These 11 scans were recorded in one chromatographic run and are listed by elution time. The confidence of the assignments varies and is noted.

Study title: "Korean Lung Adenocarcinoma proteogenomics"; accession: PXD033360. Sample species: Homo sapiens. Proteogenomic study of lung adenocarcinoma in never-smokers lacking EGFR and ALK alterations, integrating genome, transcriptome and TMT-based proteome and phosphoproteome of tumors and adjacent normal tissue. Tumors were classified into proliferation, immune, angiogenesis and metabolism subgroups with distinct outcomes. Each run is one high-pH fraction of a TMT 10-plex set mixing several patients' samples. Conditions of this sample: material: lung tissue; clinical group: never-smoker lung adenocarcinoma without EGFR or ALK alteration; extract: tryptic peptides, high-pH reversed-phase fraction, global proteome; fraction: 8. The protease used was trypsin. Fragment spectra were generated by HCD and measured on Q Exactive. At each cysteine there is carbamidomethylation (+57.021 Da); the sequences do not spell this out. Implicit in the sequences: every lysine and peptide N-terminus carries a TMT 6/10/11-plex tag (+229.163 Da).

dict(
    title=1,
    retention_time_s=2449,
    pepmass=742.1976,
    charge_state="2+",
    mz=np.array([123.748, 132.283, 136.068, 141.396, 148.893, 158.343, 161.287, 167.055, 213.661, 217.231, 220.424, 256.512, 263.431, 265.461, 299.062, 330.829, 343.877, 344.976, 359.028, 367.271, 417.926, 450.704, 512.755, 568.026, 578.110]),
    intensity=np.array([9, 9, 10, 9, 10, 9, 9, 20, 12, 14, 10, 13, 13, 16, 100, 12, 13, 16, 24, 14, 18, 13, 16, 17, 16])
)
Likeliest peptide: unidentified

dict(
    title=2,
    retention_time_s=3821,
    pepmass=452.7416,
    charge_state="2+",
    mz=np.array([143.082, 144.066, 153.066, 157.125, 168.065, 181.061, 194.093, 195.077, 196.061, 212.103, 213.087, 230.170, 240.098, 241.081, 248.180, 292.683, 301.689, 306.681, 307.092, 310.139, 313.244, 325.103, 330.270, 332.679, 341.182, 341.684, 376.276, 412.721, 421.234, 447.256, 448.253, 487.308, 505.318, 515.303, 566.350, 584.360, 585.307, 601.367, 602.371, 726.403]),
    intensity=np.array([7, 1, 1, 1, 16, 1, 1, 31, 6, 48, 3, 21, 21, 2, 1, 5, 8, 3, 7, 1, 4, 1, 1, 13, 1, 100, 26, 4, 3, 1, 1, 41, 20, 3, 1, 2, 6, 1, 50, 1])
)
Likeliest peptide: no reliable match

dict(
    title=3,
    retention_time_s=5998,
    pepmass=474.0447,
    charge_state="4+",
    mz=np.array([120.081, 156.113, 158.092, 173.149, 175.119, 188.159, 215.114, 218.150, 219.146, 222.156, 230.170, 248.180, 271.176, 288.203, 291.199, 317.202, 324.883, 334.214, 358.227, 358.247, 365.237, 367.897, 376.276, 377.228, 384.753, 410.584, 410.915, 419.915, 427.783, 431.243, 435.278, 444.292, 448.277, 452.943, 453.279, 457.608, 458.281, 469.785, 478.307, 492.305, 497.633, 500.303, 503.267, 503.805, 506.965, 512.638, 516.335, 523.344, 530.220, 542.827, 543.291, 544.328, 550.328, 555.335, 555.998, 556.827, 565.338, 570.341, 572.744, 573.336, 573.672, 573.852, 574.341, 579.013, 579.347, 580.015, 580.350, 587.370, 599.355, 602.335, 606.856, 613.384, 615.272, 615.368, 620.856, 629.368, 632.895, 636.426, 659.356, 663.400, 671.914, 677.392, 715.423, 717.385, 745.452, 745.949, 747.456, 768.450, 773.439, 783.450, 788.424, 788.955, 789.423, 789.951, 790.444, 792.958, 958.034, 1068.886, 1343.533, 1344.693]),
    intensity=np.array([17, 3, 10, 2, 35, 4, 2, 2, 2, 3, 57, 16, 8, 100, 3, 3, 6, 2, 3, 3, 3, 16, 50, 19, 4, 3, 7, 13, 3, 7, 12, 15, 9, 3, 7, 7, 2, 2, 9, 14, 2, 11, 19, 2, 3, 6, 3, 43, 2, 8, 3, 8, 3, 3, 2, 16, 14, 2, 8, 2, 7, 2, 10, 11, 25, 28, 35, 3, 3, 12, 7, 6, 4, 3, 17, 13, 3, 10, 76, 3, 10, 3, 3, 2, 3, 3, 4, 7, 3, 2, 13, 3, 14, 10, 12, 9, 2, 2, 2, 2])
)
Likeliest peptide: QKREEQLFK
Certainty: 0.90
Molecular formula: C77[13C]12H148N19[15N]3O22
Calculated monoisotopic mass: 1892.1452 Da
Order not shown by the fragments: none
Peak identities:
mz,ion
120.081,imm. F
230.170,whole tag
291.199,b3(3+)
334.214,b4(3+)
358.227,b1
358.247,b2(2+)
376.276,y1
377.228,b5(3+)
419.915,b6(3+)
427.783,b3-NH3(2+)
457.608,b7(3+)
469.785,p-NH3(4+)
492.305,b4-NH3(2+)
523.344,y2
556.827,b5-NH3(2+)
565.338,b5(2+)
620.856,b6-NH3(2+)
629.368,b6(2+)
636.426,y3
677.392,b7-NH3(2+)
747.456,y4-NH3

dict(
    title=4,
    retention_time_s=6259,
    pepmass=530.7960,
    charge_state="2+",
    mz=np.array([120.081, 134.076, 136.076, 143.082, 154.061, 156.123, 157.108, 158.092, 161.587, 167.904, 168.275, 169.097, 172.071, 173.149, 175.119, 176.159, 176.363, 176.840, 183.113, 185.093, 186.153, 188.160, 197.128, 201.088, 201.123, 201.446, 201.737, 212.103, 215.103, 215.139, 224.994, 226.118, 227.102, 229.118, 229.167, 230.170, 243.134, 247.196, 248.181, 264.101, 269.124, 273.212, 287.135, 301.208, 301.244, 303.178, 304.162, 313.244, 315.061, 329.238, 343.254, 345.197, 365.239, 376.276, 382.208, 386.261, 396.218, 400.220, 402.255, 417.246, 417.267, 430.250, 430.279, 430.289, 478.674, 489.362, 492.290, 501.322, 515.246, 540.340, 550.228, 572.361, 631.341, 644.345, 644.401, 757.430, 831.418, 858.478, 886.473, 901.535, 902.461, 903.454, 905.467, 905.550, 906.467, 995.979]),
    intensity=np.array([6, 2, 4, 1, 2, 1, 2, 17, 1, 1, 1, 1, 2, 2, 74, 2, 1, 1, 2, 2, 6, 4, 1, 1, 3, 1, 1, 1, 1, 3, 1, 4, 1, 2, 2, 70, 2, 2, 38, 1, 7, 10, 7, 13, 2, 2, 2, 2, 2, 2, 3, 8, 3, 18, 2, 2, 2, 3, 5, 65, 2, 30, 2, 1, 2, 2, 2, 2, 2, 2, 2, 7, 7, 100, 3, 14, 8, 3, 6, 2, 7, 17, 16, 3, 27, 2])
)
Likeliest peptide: AEVDLER
Certainty: 0.60
Peak identities:
mz,ion
157.108,y1-H2O
158.092,y1-NH3
175.119,y1
201.123,int(EV-CO)
215.103,int(VD)
215.139,int(LE-CO)
229.118,int(EV)
230.170,whole tag
243.134,int(LE)
273.212,a1
287.135,y2-NH3
301.208,b1
304.162,y2
400.220,y3-NH3
402.255,a2
417.246,y3
430.250,b2
501.322,a3
515.246,y4-NH3
631.341,y5
644.345,b4
757.430,b5
858.478,a6
886.473,b6

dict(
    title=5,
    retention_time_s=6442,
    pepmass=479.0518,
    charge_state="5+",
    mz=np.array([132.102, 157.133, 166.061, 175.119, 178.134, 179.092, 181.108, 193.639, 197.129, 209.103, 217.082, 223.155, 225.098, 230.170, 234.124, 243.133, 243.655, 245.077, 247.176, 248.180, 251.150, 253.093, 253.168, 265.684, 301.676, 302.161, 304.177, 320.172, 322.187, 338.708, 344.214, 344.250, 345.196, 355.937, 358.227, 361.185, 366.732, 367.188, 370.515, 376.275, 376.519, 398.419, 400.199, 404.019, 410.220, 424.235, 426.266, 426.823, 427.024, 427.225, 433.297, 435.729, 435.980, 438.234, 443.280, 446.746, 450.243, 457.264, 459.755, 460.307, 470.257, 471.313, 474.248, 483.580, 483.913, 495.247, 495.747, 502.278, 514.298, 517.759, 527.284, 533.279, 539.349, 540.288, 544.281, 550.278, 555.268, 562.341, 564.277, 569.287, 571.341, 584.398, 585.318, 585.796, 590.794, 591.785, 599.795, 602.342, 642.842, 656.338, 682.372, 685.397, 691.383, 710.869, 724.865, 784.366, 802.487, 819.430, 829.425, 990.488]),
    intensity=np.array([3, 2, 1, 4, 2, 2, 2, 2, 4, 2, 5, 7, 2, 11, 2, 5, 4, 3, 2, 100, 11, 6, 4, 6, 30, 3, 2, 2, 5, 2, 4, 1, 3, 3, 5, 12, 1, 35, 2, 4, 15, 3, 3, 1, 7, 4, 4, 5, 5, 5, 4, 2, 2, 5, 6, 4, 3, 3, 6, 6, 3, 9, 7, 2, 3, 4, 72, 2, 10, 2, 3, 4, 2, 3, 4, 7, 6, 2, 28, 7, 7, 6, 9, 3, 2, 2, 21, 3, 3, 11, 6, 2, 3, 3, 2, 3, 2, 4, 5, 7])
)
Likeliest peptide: not identified

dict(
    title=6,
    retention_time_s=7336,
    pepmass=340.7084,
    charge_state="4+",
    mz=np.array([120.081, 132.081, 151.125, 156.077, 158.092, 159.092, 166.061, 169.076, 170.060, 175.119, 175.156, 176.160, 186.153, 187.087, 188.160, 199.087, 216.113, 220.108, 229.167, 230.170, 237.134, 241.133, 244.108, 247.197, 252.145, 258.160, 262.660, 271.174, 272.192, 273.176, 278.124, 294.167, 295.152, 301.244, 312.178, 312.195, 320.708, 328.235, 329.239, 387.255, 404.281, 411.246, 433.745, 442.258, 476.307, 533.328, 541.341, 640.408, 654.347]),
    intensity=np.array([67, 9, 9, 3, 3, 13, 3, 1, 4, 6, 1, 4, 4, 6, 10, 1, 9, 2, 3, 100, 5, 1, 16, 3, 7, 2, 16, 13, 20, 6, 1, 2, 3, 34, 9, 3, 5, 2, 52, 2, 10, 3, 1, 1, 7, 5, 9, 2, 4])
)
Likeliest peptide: no peptide assigned

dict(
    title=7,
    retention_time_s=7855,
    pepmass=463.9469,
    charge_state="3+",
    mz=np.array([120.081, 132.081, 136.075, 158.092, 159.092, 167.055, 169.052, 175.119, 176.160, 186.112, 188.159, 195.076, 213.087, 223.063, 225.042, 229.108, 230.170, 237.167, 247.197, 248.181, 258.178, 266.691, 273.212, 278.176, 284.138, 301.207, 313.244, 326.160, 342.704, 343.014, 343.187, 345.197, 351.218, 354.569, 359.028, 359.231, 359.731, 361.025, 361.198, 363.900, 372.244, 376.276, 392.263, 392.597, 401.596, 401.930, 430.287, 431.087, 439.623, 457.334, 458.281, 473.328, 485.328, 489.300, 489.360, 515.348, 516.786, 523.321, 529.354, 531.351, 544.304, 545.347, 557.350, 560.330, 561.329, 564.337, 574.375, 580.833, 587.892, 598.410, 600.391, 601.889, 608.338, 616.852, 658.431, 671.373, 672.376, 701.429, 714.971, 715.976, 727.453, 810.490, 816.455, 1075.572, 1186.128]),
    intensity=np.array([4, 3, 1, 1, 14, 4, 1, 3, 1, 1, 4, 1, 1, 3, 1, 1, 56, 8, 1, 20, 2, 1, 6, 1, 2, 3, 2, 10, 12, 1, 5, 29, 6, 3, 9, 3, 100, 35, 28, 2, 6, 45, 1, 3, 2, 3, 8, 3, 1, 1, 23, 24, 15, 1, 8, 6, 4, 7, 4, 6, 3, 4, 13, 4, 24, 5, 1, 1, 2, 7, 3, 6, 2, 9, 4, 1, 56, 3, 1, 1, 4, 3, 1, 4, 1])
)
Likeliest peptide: DIVDWRK
Certainty: 0.45
Could also be: DLVDWRK [0.45]
Peak identities, assuming the first:
mz,ion
159.092,imm. W
230.170,whole tag
258.178,y2-NH3(2+)
266.691,y2(2+)
343.187,int(WR)
345.197,b1
351.218,y3-NH3(2+)
359.731,y3(2+)
376.276,y1
430.287,a2
458.281,b2
515.348,y2-NH3
523.321,y6(2+)
529.354,a3
557.350,b3
672.376,b4
701.429,y3-NH3
816.455,y4-NH3

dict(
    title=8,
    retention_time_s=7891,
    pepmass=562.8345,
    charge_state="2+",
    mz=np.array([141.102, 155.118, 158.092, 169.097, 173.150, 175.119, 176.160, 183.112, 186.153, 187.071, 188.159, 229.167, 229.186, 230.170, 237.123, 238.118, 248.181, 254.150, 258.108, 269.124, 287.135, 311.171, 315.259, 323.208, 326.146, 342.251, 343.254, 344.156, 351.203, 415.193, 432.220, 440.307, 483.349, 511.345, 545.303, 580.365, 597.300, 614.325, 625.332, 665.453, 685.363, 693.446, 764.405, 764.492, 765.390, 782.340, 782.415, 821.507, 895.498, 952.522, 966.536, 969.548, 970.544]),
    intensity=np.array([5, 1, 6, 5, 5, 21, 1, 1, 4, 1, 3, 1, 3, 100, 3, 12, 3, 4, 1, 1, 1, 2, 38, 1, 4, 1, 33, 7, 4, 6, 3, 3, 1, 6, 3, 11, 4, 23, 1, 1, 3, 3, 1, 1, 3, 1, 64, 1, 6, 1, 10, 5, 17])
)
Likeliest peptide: none found

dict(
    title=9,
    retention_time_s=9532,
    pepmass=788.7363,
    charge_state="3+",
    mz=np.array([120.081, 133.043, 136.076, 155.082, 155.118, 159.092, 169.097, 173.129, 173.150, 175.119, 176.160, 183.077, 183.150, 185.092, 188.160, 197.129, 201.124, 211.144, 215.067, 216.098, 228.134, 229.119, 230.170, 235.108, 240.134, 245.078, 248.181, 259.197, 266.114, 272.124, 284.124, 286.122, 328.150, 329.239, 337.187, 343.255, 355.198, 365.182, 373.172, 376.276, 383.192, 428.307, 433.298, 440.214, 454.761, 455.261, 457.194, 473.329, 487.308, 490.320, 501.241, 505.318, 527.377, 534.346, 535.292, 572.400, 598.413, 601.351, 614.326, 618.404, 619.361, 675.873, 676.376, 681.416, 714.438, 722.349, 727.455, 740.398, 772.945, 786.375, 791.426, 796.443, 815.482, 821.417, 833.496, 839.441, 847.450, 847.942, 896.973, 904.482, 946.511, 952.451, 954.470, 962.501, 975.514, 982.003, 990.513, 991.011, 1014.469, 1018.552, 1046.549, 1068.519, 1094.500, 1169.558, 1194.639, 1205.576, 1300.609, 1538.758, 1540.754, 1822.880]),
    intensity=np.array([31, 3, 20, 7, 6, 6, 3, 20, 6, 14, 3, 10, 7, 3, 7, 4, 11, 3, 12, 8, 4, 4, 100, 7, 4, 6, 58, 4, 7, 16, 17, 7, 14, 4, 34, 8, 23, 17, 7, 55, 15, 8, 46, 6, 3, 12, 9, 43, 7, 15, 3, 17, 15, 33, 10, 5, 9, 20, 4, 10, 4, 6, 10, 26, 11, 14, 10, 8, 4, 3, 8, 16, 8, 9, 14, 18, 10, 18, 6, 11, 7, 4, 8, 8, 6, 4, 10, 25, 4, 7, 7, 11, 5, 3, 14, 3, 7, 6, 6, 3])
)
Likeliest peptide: SGLNLTCALHNDGIYIMSR
Certainty: 0.90
Molecular formula: C98[13C]4H167N28[15N]O31S2
Calculated monoisotopic mass: 2363.1929 Da
Order not shown by the fragments: S1-L3, G13-S18
Peak identities:
mz,ion
133.043,imm. C(cam)
136.076,imm. Y
175.119,y1
230.170,whole tag
487.308,b3
601.351,b4
714.438,b5
815.482,b6
839.441,y7
954.470,y8
975.514,b7
1018.552,a8
1046.549,b8
1068.519,y9
1205.576,y10

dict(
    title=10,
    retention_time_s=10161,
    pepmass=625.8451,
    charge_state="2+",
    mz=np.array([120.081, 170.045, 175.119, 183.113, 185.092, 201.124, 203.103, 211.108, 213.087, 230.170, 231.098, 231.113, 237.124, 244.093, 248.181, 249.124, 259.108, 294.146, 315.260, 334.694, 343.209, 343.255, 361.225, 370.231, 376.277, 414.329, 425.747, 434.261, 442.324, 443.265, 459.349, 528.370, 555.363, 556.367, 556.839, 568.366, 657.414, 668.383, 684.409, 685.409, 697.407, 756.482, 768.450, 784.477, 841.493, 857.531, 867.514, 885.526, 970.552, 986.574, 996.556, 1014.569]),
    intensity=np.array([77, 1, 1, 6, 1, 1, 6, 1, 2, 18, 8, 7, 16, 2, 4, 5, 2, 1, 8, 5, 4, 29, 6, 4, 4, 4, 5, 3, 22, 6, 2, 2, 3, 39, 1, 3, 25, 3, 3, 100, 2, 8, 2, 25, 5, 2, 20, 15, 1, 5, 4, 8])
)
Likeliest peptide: unknown

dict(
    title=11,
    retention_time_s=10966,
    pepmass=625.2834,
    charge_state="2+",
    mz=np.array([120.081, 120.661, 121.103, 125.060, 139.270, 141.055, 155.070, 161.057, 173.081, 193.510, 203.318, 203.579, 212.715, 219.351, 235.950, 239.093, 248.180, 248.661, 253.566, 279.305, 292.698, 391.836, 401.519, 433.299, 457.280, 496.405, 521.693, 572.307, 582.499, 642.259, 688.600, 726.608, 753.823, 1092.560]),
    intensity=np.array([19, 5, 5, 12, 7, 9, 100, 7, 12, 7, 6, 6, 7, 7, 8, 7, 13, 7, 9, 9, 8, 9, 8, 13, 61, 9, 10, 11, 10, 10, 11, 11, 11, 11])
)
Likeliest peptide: no confident match